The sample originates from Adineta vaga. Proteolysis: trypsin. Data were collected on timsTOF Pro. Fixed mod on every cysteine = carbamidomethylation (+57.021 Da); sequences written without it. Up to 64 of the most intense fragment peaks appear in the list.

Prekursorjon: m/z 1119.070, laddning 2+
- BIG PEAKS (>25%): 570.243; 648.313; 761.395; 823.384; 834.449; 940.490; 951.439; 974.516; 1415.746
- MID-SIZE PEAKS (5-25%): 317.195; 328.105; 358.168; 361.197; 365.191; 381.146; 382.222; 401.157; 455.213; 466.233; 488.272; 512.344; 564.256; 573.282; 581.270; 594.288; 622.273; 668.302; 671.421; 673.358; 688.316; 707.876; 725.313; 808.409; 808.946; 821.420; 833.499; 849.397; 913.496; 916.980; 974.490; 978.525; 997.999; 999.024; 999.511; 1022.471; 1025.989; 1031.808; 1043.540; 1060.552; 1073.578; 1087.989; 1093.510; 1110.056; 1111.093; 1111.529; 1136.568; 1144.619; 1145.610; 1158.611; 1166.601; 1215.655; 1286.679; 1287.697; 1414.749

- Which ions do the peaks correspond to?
  648.313 (y5), 761.395 (y6 +I), 974.516 (y8 +NV), 1073.578 (y9 +V), 1144.619 (y10 +A), 1215.655 (y11 +A), 1286.679 (y12 +A), 1414.749 (y13 +Q), 707.876 (y13^2), 834.449 (y16^2 +PGV), 940.490 (y18^2 +PD), 997.999 (y19^2 +D), 358.168 (b3 +LED), 455.213 (b4 +P), 570.243 (b5 +D), 823.384 (b8 +PGV), 951.439 (b9 +Q), 1022.471 (b10 +A), 1093.510 (b11 +A), 1110.056 (precursor-H2O^2), 466.233 (internal PDPGV), 594.288 (internal PDPGVQ)

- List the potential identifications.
  1. LEDPDPGVQAAAVNVICELAR | 0.99